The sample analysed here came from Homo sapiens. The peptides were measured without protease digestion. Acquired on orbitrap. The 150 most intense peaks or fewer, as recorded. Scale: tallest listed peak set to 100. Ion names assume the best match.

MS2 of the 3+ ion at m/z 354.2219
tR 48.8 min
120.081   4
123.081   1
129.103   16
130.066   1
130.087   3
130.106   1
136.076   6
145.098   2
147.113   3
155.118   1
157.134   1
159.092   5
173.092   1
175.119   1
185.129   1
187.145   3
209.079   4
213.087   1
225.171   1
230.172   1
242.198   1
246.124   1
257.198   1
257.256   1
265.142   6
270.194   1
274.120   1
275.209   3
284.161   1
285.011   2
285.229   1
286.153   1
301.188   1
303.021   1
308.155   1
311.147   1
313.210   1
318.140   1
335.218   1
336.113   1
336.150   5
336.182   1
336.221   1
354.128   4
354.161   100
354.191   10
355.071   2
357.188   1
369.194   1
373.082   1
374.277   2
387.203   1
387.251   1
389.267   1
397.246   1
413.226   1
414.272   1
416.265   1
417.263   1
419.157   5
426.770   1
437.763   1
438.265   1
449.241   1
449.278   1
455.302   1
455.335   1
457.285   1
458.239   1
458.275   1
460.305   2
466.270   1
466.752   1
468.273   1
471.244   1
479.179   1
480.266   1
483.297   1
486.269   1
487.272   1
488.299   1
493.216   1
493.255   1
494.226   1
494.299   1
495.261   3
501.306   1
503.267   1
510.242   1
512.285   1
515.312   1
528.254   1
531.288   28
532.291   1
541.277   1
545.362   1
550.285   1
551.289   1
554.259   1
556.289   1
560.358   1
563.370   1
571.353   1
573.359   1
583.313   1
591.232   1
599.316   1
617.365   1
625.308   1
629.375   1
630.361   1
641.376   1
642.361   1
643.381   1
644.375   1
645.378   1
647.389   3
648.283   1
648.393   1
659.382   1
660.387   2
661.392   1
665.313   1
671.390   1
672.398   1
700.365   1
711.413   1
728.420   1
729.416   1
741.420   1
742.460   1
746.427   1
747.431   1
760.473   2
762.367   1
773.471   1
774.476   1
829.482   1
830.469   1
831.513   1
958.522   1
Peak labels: y1-H2O 129.103, immonium W 159.092, y5 647.389, y2 275.209, y1-NH3 130.087, y1 147.113, y3 374.277, y6 760.473, y4 560.358, b3-NH3 284.161, y1-H2O 13C 130.106, y2-H2O 257.198, b3 301.188, y7 831.513, b4 414.272, b4-NH3 397.246, b5-H2O 483.297, y6-H2O 742.460, b5 501.306, y5-NH3 630.361, y5-H2O 629.375, y5 13C 648.393
Peptide matches:
- KTALSWVKK (prob. 99%)
Molecular formula: C50H85N13O12 | Precursor mass error: -0.2 ppm | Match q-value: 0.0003 | Residues whose order the peaks leave open: K1-T2